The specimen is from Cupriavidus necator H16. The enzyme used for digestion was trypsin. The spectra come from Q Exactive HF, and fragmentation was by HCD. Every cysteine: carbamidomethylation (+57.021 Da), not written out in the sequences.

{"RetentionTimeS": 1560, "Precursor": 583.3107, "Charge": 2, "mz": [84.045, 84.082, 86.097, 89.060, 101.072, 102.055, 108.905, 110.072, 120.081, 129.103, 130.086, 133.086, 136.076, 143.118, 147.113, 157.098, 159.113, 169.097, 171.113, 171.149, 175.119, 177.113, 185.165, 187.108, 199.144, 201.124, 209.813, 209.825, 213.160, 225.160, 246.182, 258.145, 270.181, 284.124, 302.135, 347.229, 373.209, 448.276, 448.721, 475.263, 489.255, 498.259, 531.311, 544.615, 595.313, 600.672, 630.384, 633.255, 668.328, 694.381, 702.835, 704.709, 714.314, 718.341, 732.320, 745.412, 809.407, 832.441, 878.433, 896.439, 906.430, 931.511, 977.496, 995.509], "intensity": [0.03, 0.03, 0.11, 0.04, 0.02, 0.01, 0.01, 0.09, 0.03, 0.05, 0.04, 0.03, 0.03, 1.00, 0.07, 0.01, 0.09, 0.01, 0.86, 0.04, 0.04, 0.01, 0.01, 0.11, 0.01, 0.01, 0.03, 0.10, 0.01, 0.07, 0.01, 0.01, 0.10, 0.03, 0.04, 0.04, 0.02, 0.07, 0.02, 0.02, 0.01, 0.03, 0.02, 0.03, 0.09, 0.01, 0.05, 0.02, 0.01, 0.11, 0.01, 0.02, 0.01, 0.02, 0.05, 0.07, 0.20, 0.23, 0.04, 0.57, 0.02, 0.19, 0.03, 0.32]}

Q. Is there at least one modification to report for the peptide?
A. Yes; oxidation on M7.

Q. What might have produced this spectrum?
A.
1. AVVSDVM(ox)TTVK: 99%

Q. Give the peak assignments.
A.
ion	m/z
immonium K-17	84.082
y1-18	129.103
y1-17	130.086
a2	143.118
y1	147.113
VS-28 internal	159.113
VS-18 internal	169.097
b2	171.113
VV-28 internal	171.149
VS internal	187.108
VV internal	199.144
TV internal	201.124
y2	246.182
b3	270.181
VSD-18 internal	284.124
VSD internal	302.135
y3	347.229
y4	448.276
y8(2+)	448.721
y9-18(2+)	489.255
y9(2+)	498.259
y5-64	531.311
y5	595.313
y6-64	630.384
y6	694.381
b7	718.341
y7-64	745.412
y7	809.407
y8-64	832.441
y8-18	878.433
y8	896.439
y9-64	931.511
y9-18	977.496
y9	995.509

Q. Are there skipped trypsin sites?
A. Count: 0.